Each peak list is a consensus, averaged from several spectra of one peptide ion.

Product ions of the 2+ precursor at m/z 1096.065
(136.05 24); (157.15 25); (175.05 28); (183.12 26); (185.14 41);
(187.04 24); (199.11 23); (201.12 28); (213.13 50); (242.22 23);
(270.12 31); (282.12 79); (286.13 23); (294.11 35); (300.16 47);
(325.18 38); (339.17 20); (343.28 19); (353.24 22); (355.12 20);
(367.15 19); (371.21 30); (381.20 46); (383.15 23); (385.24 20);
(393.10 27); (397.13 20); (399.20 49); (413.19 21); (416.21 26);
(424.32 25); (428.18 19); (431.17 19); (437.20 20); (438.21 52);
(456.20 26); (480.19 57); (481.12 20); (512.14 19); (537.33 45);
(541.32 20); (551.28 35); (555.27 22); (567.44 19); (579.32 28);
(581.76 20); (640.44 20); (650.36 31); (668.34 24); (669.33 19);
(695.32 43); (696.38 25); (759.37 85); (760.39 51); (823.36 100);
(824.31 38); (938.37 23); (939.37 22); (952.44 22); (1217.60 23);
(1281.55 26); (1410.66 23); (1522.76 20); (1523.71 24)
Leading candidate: VLSVVGILQ(+0.98)DEVDPM(+15.99)VSVM(+15.99)K (confidence 99%)
Calculated monoisotopic mass: 2190.1164 Da
Cleavages seen: 13 of 19
Order taken from the database: V1-L2, V5-G6, D10-V12, P14-M15, M19-K20
Fragment matches:
823.36  y7
282.12  b3-H2O
480.19  y4
213.13  b2
399.20  b4
300.16  b3
381.20  b4-H2O
537.33  b6-H2O
185.14  a2
824.31  y7 13C
294.11  y2
650.36  b7-H2O
371.21  a4
579.32  y5
393.10  y3
1281.55  y11
668.34  b7
1523.71  y13
938.37  y8
1410.66  y12
555.27  b6
481.12  y4 13C
640.44  a7

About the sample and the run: The biological material was derived from Zea mays. Which fragmentation method? HCD. Expect fragment mass errors of up to 0.5 m/z.